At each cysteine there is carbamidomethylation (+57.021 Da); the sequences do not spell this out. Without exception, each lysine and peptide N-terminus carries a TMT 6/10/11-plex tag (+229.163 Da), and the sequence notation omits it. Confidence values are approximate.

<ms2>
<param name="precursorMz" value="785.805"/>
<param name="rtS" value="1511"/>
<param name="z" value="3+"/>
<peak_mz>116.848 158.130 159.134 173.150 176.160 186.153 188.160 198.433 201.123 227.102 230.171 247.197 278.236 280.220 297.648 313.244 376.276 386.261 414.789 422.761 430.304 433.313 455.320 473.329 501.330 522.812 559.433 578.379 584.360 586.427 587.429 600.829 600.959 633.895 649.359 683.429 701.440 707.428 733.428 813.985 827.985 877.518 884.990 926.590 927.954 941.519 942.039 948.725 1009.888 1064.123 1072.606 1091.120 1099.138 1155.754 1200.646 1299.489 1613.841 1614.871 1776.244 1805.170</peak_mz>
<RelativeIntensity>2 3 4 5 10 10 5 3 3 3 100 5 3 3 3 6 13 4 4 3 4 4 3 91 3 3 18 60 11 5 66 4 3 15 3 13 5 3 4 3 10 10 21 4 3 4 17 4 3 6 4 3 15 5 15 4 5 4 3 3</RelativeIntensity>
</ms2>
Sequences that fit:
  KPEEEEPKVEPK (prob. 99%)
Elemental formula: C95[13C]16H183N19[15N]4O31
Intensity explained: 74%
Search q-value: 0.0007
Protein: Titin (Ttn, A2ASS6)
Residues: 12747-12758
Observed mass: 2354.393 Da
Ion assignments:
mz,ion
227.102,int. PE
230.171,cleaved tag
376.276,y1
455.320,y2-H2O
473.329,y2
559.433,a1
578.379,y6++
584.360,y3-H2O
587.429,b1
600.829,b6++
633.895,y7-H2O++
649.359,b7++
683.429,y4-H2O
701.440,y4
707.428,y8++
827.985,b8++
877.518,b9++
884.990,y11++
942.039,b10++
1155.754,y6
1200.646,b6

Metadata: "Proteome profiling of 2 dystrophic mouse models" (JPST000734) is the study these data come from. Species: Mus musculus. Sample conditions: strain: C57BL/6 background; material: tibialis anterior muscle; health: mixed: healthy and Duchenne muscular dystrophy models; time: 80 weeks of age; multiplexed genotypes: wild type, mdx, mdx52 (3 mice each); fraction: IEF fraction 67. Digestion protease: trypsin. Spectra were acquired by HCD fragmentation; the instrument was Q Exactive.